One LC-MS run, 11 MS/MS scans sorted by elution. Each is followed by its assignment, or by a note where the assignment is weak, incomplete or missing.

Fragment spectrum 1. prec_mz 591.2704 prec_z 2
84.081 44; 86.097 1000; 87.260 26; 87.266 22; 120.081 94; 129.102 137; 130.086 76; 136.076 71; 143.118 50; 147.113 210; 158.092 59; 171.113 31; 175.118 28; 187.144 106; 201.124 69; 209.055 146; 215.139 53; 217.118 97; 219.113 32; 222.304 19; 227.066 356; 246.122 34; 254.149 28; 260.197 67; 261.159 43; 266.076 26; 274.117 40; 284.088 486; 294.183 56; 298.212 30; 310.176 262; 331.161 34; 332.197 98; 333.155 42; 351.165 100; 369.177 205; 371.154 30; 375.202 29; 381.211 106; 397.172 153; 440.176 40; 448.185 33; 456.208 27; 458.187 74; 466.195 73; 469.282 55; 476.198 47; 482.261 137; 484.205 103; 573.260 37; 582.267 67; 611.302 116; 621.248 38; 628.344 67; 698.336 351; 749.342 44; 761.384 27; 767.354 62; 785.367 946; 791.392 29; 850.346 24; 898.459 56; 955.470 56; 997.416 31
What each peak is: [(84.081, "Imm-K-NH3"), (86.097, "Imm-L/I"), (129.102, "y1-H2O"), (130.086, "y1-NH3"), (136.076, "Imm-Y"), (143.118, "internal-GL-CO"), (147.113, "y1"), (171.113, "internal-GL"), (201.124, "internal-LS"), (209.055, "b2-H2O"), (227.066, "b2"), (266.076, "b3-H2O"), (284.088, "b3"), (310.176, "y2"), (369.177, "a4"), (381.211, "y3"), (397.172, "b4"), (456.208, "a5"), (466.195, "b5-H2O"), (482.261, "y4"), (484.205, "b5"), (582.267, "parent-H2O++"), (611.302, "y5"), (698.336, "y6"), (767.354, "y7-H2O"), (785.367, "y7"), (898.459, "y8"), (955.470, "y9")]
Matches:
  EN[-17.0265]GLSSETAYK (0.75)

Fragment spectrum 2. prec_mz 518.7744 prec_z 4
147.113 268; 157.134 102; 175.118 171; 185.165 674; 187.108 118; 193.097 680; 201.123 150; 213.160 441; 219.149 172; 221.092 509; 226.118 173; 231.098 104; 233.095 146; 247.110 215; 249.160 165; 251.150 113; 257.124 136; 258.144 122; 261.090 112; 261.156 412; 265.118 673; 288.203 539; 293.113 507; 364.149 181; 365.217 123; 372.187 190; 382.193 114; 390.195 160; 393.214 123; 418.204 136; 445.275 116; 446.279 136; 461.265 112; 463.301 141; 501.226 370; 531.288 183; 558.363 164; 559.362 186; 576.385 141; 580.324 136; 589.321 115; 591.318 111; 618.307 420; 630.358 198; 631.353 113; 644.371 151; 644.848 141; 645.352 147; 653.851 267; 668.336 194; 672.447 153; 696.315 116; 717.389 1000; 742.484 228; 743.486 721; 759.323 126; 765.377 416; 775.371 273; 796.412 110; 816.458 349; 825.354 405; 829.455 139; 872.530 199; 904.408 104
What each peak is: [(147.113, "y1"), (185.165, "a2"), (213.160, "b2"), (261.156, "y2"), (372.187, "y3-H2O"), (390.195, "y3"), (463.301, "b4"), (501.226, "y4-H2O"), (576.385, "b5"), (580.324, "b10-H2O++"), (589.321, "b10++"), (618.307, "y5"), (644.848, "b11-H2O++"), (645.352, "b11-H2O++ iso1"), (653.851, "b11++"), (765.377, "y6")]
Matches:
  IVLHIKEDQTEFVEENK as its M+1 isotope (0.99)
Calculated mass: 2070.0633 Da

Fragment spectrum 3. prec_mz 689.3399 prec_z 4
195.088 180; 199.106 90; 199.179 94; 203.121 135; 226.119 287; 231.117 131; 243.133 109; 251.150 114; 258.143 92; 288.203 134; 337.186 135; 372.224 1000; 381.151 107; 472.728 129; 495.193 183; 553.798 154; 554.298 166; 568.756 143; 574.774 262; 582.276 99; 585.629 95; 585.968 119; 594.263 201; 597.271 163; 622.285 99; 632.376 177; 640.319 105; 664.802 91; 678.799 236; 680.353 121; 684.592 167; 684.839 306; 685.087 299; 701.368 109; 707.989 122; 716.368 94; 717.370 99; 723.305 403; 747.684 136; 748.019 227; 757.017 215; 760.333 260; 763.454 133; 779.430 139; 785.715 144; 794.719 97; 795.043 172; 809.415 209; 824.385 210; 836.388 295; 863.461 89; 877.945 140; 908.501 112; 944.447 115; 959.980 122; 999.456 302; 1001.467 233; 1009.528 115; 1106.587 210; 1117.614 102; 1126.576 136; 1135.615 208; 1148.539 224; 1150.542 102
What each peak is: [(195.088, "b2"), (199.106, "internal-PT"), (226.119, "internal-PQ"), (243.133, "internal-EI"), (258.143, "y2-NH3"), (372.224, "y3"), (381.151, "b4"), (495.193, "b5"), (553.798, "y9++"), (554.298, "y9++ iso1"), (568.756, "b10++"), (582.276, "b15+++"), (585.629, "y14+++"), (585.968, "y14+++ iso1"), (594.263, "b6"), (597.271, "b11++"), (622.285, "internal-PTEFF"), (632.376, "y5"), (678.799, "b12++"), (684.592, "parent-H2O++++"), (684.839, "parent-NH3++++"), (685.087, "parent-NH3++++ iso1"), (707.989, "b18+++"), (723.305, "b7"), (757.017, "b19+++"), (760.333, "b13++"), (779.430, "y6"), (794.719, "b20+++"), (809.415, "y13++"), (824.385, "b14++"), (836.388, "b8"), (877.945, "y14++"), (908.501, "y7"), (999.456, "b9"), (1009.528, "y8"), (1106.587, "y9")]
Matches:
  HGADNVEIYHGYYKPTEFFIPQK as its M+1 isotope (0.99)
Calculated mass: 2752.3286 Da

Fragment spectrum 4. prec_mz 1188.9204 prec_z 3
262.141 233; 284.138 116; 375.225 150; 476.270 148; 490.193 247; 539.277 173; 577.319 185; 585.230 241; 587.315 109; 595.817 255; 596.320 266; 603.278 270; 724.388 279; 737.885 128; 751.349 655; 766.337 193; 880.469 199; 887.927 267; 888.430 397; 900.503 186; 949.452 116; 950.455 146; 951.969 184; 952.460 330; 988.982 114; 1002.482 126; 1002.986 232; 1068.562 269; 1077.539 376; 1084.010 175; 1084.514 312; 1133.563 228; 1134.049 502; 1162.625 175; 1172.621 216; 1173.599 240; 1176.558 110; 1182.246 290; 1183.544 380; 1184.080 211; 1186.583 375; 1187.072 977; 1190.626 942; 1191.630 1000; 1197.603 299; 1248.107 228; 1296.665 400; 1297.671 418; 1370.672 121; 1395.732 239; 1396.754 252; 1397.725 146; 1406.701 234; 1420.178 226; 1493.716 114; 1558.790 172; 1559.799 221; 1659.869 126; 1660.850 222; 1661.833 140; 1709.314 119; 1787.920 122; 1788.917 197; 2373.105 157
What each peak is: [(262.141, "y2"), (284.138, "internal-PW"), (375.225, "y3"), (476.270, "y4"), (539.277, "b9++"), (577.319, "y5"), (585.230, "internal-PWGED"), (587.315, "b10-NH3++"), (595.817, "b10++"), (596.320, "b10++ iso1"), (724.388, "y6"), (751.349, "b6"), (880.469, "y8"), (887.927, "b15++"), (888.430, "b15++ iso1"), (949.452, "b8"), (950.455, "b8 iso1"), (951.969, "b17++"), (1002.482, "b18++"), (1002.986, "b18++ iso1"), (1068.562, "y10"), (1077.539, "b9"), (1084.010, "b19++"), (1084.514, "b19++ iso1"), (1133.563, "b20++"), (1162.625, "a10"), (1172.621, "b10-H2O"), (1173.599, "b10-NH3"), (1182.246, "parent-NH3+++"), (1186.583, "y22++"), (1190.626, "b10"), (1191.630, "b10 iso1"), (1197.603, "y11"), (1296.665, "y12"), (1297.671, "y12 iso1"), (1395.732, "y13"), (1558.790, "y14"), (1559.799, "y14 iso1"), (1659.869, "y15"), (1787.920, "y17"), (1788.917, "y17 iso1")]
Matches:
  VHNERDPTKIPWGEDGATYVVESTGVFTTIDK as its M+3 isotope (0.99)
Calculated mass: 3560.7423 Da

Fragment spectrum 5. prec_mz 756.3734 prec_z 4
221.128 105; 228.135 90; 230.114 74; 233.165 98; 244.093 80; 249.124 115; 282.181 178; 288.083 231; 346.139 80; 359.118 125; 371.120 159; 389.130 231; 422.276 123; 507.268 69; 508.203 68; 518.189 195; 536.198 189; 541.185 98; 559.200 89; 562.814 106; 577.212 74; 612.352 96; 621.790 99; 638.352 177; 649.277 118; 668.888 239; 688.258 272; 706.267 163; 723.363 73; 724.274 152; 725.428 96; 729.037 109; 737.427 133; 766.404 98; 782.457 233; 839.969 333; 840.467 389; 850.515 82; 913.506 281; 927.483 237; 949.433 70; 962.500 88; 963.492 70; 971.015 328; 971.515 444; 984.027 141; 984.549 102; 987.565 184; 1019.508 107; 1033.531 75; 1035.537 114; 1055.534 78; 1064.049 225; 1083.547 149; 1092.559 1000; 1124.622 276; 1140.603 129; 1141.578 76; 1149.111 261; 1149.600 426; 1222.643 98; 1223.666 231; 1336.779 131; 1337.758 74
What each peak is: [(221.128, "internal-TF-CO"), (228.135, "internal-NI"), (244.093, "internal-GGE"), (249.124, "internal-TF"), (288.083, "internal-N[+0.9840]GD"), (359.118, "internal-GGED"), (389.130, "internal-TN[+0.9840]GD"), (422.276, "y3"), (559.200, "b6-H2O"), (562.814, "y9++"), (577.212, "b6"), (612.352, "y10++"), (638.352, "y5"), (668.888, "y11++"), (706.267, "b7-H2O"), (724.274, "b7"), (725.428, "y12++"), (737.427, "y6"), (766.404, "y20+++"), (782.457, "y13++"), (839.969, "y14++"), (840.467, "y14++ iso1"), (850.515, "y7"), (913.506, "y15++"), (962.500, "y16-NH3++"), (971.015, "y16++"), (971.515, "y16++ iso1"), (987.565, "y8"), (1035.537, "y17++"), (1055.534, "y18-NH3++"), (1064.049, "y18++"), (1083.547, "y19-H2O++"), (1092.559, "y19++"), (1124.622, "y9"), (1149.111, "y20++"), (1222.643, "y21++"), (1336.779, "y11")]
Matches:
  STN[+0.9840]GDTFLGGEDFDNILVHHLVSEFKK as its M+2 isotope (0.90)
Calculated mass: 3019.4563 Da

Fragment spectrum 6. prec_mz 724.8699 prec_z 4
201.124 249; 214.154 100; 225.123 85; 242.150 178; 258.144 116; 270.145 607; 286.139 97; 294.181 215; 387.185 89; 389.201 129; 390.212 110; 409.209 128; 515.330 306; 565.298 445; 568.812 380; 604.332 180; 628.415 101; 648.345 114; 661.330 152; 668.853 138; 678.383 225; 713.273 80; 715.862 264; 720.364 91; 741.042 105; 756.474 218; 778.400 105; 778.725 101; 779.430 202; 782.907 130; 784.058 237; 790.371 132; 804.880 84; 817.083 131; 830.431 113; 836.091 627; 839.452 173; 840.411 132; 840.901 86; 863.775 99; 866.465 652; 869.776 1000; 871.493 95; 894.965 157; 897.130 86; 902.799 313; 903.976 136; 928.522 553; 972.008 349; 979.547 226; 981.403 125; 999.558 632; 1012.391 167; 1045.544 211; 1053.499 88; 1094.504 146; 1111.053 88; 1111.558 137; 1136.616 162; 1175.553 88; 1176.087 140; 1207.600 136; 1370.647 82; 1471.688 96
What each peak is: [(201.124, "internal-TV"), (214.154, "internal-QL-CO"), (242.150, "internal-QL"), (258.144, "internal-VTG"), (270.145, "b3-H2O"), (286.139, "internal-GVE"), (387.185, "internal-TGVE"), (389.201, "b4"), (515.330, "y5"), (568.812, "y11++"), (604.332, "y12++"), (628.415, "y6"), (648.345, "y18+++"), (668.853, "y13++"), (741.042, "y20+++"), (756.474, "y7"), (782.907, "y15++"), (784.058, "y21+++"), (817.083, "y22+++"), (836.091, "y23+++"), (839.452, "y16++"), (869.776, "y24+++"), (871.493, "y8"), (894.965, "y17-NH3++"), (902.799, "y25+++"), (928.522, "y9"), (972.008, "y18++"), (999.558, "y10"), (1045.544, "y19++"), (1111.053, "y20++"), (1111.558, "y20++ iso1"), (1136.616, "y11")]
Matches:
  STVTGVEMFHQLLDEAHAGDQIGALVR as its M+2 isotope (0.99)
Calculated mass: 2893.4392 Da

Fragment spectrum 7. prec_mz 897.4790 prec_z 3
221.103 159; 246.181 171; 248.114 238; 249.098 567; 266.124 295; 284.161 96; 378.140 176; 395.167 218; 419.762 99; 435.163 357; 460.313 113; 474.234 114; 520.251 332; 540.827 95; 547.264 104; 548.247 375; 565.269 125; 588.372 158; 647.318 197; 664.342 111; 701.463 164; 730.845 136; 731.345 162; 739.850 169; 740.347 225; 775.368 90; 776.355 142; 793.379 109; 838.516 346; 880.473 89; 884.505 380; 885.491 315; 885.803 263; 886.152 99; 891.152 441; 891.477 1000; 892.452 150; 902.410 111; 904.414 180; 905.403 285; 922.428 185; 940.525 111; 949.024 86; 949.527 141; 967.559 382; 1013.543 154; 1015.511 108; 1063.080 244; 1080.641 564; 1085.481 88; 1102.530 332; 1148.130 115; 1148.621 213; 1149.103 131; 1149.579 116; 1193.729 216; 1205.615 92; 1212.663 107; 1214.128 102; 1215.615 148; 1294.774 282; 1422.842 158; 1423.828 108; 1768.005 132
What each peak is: [(246.181, "y2"), (248.114, "b2-H2O"), (249.098, "b2-NH3"), (266.124, "b2"), (378.140, "b3-NH3"), (395.167, "b3"), (419.762, "y7++"), (435.163, "b4-NH3"), (460.313, "y4"), (474.234, "internal-PTFQ"), (540.827, "y9++"), (547.264, "b5-H2O"), (548.247, "b5-NH3"), (565.269, "b5"), (588.372, "y5"), (647.318, "b6-NH3"), (664.342, "b6"), (701.463, "y6"), (739.850, "b13-H2O++"), (740.347, "b13-NH3++"), (775.368, "b7-H2O"), (776.355, "b7-NH3"), (793.379, "b7"), (838.516, "y7"), (884.505, "y15++"), (891.477, "parent-NH3+++"), (904.414, "b8-H2O"), (905.403, "b8-NH3"), (922.428, "b8"), (949.024, "y16++"), (949.527, "y16++ iso1"), (967.559, "y8"), (1013.543, "y17++"), (1063.080, "y18++"), (1080.641, "y9"), (1148.130, "y20++"), (1193.729, "y10"), (1212.663, "y21++"), (1294.774, "y11"), (1422.842, "y12"), (1768.005, "y15")]
Matches:
  QHEGIVEEPTFQTILEHIQTLVK as its M+1 isotope (0.99)
Calculated mass: 2688.4123 Da

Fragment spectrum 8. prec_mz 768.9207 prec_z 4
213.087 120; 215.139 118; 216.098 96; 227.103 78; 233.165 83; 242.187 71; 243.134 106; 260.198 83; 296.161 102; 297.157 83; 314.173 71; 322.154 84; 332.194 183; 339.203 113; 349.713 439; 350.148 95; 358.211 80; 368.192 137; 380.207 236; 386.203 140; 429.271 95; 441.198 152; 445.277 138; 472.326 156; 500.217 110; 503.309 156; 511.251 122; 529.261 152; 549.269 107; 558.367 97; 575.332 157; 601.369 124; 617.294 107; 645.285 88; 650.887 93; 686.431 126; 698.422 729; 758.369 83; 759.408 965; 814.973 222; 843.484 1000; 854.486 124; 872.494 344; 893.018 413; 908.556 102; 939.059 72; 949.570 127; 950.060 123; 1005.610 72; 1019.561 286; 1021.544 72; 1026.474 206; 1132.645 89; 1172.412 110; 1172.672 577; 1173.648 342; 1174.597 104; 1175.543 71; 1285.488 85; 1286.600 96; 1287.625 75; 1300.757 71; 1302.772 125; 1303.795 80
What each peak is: [(213.087, "internal-PD"), (215.139, "a2"), (216.098, "internal-SQ"), (227.103, "internal-PE"), (242.187, "internal-LK"), (243.134, "b2"), (296.161, "b3-H2O"), (314.173, "b3"), (332.194, "y3"), (441.198, "internal-PDID"), (445.277, "y4"), (511.251, "b5-H2O"), (529.261, "b5"), (558.367, "y5"), (645.285, "internal-PDIDGF"), (650.887, "y11++"), (698.422, "y12-H2O++"), (814.973, "y15++"), (843.484, "y16++"), (893.018, "y17++"), (949.570, "y18++"), (1026.474, "b10"), (1172.672, "y10"), (1300.757, "y11")]
Matches:
  ELASQPDIDGFLVGGASLKPEFIQIINAK as its M+2 isotope (0.99)
Calculated mass: 3069.6387 Da

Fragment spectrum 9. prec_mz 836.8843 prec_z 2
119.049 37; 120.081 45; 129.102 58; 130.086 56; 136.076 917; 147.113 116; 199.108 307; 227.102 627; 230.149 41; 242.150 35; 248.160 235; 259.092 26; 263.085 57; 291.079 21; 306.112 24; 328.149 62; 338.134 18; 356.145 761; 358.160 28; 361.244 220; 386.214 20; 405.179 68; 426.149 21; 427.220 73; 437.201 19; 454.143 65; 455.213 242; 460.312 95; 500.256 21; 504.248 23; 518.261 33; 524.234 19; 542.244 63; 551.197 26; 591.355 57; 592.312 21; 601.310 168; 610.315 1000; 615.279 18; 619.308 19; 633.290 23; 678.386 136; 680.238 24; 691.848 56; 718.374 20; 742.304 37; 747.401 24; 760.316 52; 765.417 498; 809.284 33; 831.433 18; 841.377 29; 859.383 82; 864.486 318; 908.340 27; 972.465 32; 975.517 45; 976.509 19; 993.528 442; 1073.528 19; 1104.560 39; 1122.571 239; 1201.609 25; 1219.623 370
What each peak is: [(120.081, "Imm-F"), (129.102, "y1-H2O"), (130.086, "y1-NH3"), (136.076, "Imm-Y"), (147.113, "y1"), (199.108, "internal-PE-CO"), (227.102, "internal-PE"), (230.149, "y2-H2O"), (248.160, "y2"), (259.092, "internal-EE"), (263.085, "a2"), (291.079, "b2"), (306.112, "internal-SSM"), (338.134, "internal-PEE-H2O"), (356.145, "internal-PEE"), (358.160, "internal-EEV"), (361.244, "y3"), (405.179, "internal-VSSM"), (426.149, "a3"), (454.143, "b3"), (455.213, "internal-PEEV"), (460.312, "y4"), (542.244, "internal-PEEVS"), (551.197, "b4"), (591.355, "y5"), (601.310, "y11-H2O++"), (610.315, "y11++"), (678.386, "y6"), (680.238, "b5"), (691.848, "y12++"), (747.401, "y7-H2O"), (765.417, "y7"), (809.284, "b6"), (864.486, "y8"), (975.517, "y9-H2O"), (976.509, "y9-NH3"), (993.528, "y9"), (1104.560, "y10-H2O"), (1122.571, "y10"), (1201.609, "y11-H2O"), (1219.623, "y11")]
Matches:
  C[+39.9949]FYPEEVSSMVLTK (0.75)

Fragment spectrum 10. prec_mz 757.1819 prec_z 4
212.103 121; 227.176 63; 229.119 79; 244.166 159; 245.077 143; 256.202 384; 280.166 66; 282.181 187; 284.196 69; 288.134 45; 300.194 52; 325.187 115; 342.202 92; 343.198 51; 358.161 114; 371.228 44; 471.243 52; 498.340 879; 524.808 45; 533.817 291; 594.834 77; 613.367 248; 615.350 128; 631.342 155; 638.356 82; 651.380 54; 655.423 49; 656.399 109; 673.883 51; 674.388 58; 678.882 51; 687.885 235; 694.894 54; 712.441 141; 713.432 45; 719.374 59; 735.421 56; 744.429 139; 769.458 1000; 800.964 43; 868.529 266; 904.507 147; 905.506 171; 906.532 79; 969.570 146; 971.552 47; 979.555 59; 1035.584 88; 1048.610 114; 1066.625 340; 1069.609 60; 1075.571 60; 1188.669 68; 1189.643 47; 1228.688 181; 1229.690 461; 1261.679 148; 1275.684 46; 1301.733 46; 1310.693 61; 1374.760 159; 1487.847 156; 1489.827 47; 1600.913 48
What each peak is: [(227.176, "internal-LL"), (229.119, "internal-LD"), (245.077, "internal-DE"), (282.181, "b3-H2O"), (300.194, "b3"), (342.202, "internal-ILD"), (343.198, "internal-SLAA"), (358.161, "internal-LDE"), (371.228, "b4"), (471.243, "internal-ILDE"), (498.340, "y4"), (524.808, "y10-H2O++"), (533.817, "y10++"), (613.367, "y5"), (631.342, "b12++"), (656.399, "b7"), (678.882, "b13-H2O++"), (687.885, "b13++"), (712.441, "y6"), (735.421, "b14-H2O++"), (744.429, "b14++"), (769.458, "y7"), (800.964, "b15++"), (868.529, "y8"), (906.532, "b9"), (969.570, "y9"), (979.555, "b18++"), (1035.584, "b10"), (1048.610, "y10-H2O"), (1066.625, "y10"), (1261.679, "b12"), (1310.693, "y12"), (1374.760, "b13"), (1487.847, "b14")]
Matches:
  VSLAATLLHEPELLILDEPTVGVDPLLR as its M+2 isotope (0.99)
Calculated mass: 3022.6954 Da

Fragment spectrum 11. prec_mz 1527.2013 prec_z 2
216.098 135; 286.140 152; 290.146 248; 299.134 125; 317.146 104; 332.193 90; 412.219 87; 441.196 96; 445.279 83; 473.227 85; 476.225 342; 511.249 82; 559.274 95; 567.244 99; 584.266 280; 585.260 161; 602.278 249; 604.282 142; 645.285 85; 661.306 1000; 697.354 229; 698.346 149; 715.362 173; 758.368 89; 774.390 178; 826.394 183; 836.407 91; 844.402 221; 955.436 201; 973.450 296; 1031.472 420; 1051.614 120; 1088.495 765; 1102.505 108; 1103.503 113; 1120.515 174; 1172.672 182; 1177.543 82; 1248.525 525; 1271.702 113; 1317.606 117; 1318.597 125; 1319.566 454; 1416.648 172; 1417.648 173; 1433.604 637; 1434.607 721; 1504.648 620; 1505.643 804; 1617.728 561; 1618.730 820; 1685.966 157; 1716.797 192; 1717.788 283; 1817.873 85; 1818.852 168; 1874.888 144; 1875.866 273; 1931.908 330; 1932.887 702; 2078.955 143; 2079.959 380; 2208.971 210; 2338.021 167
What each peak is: [(216.098, "internal-SQ"), (286.140, "b3"), (290.146, "y2"), (299.134, "internal-SQT-H2O"), (317.146, "internal-SQT"), (473.227, "internal-TLEE"), (476.225, "y3"), (584.266, "b6-H2O"), (602.278, "b6"), (604.282, "y4"), (661.306, "y5"), (697.354, "b7-H2O"), (715.362, "b7"), (774.390, "y6"), (826.394, "b8-H2O"), (844.402, "b8"), (955.436, "b9-H2O"), (973.450, "b9"), (1031.472, "y8"), (1088.495, "y9"), (1102.505, "b10-H2O"), (1103.503, "b10-H2O iso1"), (1120.515, "b10"), (1177.543, "b11"), (1248.525, "y10"), (1317.606, "b13-H2O"), (1319.566, "y11"), (1417.648, "b14-NH3"), (1433.604, "y12"), (1434.607, "y12 iso1"), (1504.648, "y13"), (1505.643, "y13 iso1"), (1617.728, "y14"), (1618.730, "y14 iso1"), (1716.797, "y15"), (1717.788, "y15 iso1"), (2078.955, "y19"), (2079.959, "y19 iso1")]
Matches:
  DGISQTLEEFGGTVLANAC[+57.0215]GPC[+57.0215]IGQWDR as its M+2 isotope (0.75)
  DGISQTLEEFGGTVLAN[+0.9840]AC[+57.0215]GPC[+57.0215]IGQWDR as its M+1 isotope (0.20)
The extra dalton could be deamidation or an isotope peak.

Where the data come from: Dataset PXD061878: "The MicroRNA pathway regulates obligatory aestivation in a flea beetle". The biological material was derived from Psylliodes chrysocephalus. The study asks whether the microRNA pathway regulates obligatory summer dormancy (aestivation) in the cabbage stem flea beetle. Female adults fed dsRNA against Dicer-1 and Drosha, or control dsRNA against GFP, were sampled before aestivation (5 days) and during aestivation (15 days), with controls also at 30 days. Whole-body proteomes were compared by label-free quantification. Experimental condition: material: whole body, adult females (pool of 4). Proteins were digested with trypsin. Spectra were acquired by HCD fragmentation; the instrument was Q Exactive.